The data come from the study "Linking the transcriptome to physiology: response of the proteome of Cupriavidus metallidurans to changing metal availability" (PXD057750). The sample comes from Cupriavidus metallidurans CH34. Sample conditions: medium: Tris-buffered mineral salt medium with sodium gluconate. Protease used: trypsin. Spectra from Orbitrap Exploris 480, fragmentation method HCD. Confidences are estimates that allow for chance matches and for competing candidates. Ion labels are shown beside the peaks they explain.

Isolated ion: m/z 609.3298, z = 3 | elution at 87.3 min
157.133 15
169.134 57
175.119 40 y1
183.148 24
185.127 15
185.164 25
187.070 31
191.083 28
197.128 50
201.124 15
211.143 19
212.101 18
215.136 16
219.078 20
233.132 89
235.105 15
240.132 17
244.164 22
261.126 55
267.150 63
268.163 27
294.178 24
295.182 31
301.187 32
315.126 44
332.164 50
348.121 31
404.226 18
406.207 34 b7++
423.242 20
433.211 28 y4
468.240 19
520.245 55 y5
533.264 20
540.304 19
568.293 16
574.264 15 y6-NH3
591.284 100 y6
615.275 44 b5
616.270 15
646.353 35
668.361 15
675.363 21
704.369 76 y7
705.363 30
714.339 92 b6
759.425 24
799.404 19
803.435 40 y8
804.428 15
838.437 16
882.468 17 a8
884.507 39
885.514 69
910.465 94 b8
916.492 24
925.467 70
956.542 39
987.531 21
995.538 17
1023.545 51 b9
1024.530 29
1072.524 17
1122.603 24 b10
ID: RVEDDVPVLVIASGSNR (confidence 99%)
PTMs: none
Molecular formula: C77H132N24O27
Measured neutral mass: 1824.968 Da